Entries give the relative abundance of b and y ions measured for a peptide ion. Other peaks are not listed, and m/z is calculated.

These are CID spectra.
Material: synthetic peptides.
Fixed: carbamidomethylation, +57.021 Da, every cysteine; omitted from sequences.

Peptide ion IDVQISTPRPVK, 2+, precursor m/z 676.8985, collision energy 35
229.118 5 b2
246.181 1 y2
328.187 6 b3
343.234 15 y3
449.279 1 y8^2+
456.245 24 b4
499.335 2 y4
513.309 9 y9^2+
562.843 100 y10^2+
569.329 18 b5
596.388 48 y5
603.846 2 b11^2+
620.356 12 y11^2+
656.361 7 b6
697.436 23 y6
757.409 3 b7
784.468 96 y7
854.462 1 b8
897.552 46 y8
1010.563 8 b9
1025.610 11 y9
1107.616 1 b10
1124.679 2 y10
1206.684 7 b11
1239.706 1 y11

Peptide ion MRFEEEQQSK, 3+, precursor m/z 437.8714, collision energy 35
147.113 8 y1
181.605 1 y3^2+
218.112 1 b3^2+
234.145 26 y2
245.635 11 y4^2+
282.634 30 b4^2+
288.149 27 b2
310.156 13 y5^2+
347.155 79 b5^2+
362.203 39 y3
374.677 9 y6^2+
411.676 88 b6^2+
435.217 1 b3
475.705 29 b7^2+
490.262 100 y4
512.733 18 y8^2+
539.735 29 b8^2+
564.260 44 b4
583.251 25 b9^2+
590.783 53 y9^2+
619.305 56 y5
693.302 35 b5
748.347 15 y6
822.345 11 b6
877.390 1 y7
950.404 1 b7
1024.458 1 y8
1078.462 1 b8

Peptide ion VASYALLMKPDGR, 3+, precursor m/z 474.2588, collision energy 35
171.113 11 b2
175.119 1 y1
222.614 1 y4^2+
232.140 7 y2
258.145 2 b3
286.661 2 y5^2+
347.167 1 y3
352.181 2 y6^2+
408.723 2 y7^2+
421.208 1 b4
444.220 10 y4
489.278 2 b9^2+
492.245 1 b5
500.784 8 y9^2+
537.804 1 b10^2+
572.315 1 y5
582.316 11 y10^2+
595.318 2 b11^2+
605.329 3 b6
623.829 1 b12^2+
625.832 100 y11^2+
661.350 30 y12^2+
703.356 1 y6
718.413 2 b7
816.440 1 y7
849.454 1 b8
977.549 1 b9

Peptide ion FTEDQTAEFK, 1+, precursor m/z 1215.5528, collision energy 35
378.166 3 b3
423.224 12 y3
493.193 11 b4
494.261 44 y4
595.309 48 y5
621.251 24 b5
722.299 24 b6
723.367 100 y6
793.336 27 b7
838.394 86 y7
922.379 64 b8
967.437 45 y8
1068.484 9 y9
1069.447 61 b9

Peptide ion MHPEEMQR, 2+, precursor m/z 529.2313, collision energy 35
175.119 1 y1
269.107 51 b2
303.178 1 y2
366.159 1 b3
395.182 2 y6^2+
434.218 1 y3
442.175 1 b7^2+
463.711 5 y7^2+
495.202 1 b4
563.261 1 y4
624.245 1 b5
692.303 1 y5
755.285 1 b6
789.356 100 y6
883.344 1 b7
926.415 1 y7